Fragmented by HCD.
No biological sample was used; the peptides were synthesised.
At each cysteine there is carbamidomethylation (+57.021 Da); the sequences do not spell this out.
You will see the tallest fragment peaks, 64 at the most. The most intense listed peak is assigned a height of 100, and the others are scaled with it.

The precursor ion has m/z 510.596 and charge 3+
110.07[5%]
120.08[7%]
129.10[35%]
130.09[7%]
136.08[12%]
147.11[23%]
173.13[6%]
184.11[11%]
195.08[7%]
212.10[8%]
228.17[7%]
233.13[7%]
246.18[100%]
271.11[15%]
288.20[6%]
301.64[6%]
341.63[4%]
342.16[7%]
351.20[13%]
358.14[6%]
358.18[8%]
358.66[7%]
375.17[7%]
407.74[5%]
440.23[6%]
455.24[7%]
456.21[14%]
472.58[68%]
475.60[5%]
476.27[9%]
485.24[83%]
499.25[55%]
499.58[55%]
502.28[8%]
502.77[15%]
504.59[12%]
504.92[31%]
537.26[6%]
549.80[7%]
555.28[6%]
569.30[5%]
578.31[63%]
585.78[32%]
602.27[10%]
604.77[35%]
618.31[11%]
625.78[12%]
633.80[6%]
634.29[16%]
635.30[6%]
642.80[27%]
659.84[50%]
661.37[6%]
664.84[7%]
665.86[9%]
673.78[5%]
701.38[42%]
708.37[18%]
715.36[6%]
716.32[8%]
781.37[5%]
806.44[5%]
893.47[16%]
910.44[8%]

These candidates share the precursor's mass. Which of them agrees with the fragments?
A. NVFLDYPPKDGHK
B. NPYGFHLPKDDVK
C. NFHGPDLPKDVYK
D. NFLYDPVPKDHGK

Select B (NPYGFHLPKDDVK). Tally of matched b and y ions: 2 for A, 14 for B, 4 for C and 2 for D.

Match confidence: 99%
Annotation: 110.07 -> imm(H), 120.08 -> imm(F), 129.10 -> y1-H2O, 130.09 -> y1-NH3, 136.08 -> imm(Y), 147.11 -> y1, 184.11 -> a2, 195.08 -> b2-NH3, 212.10 -> b2, 228.17 -> y2-H2O, 246.18 -> y2, 342.16 -> int. GFH, 351.20 -> y6^2, 358.14 -> b3-NH3, 375.17 -> b3, 407.74 -> y7^2, 440.23 -> y11^3, 455.24 -> int. GFHL, 472.58 -> y12^3, 476.27 -> y8^2, 504.59 -> prec-H2O^3, 504.92 -> prec-NH3^3, 549.80 -> y9^2, 555.28 -> int. PKDDV, 569.30 -> y10-H2O^2, 578.31 -> y10^2, 602.27 -> int. PYGFH, 633.80 -> b11-H2O^2, 634.29 -> b11-NH3^2, 642.80 -> b11^2, 659.84 -> y11^2, 701.38 -> y6, 708.37 -> y12^2, 715.36 -> int. PYGFHL, 716.32 -> b6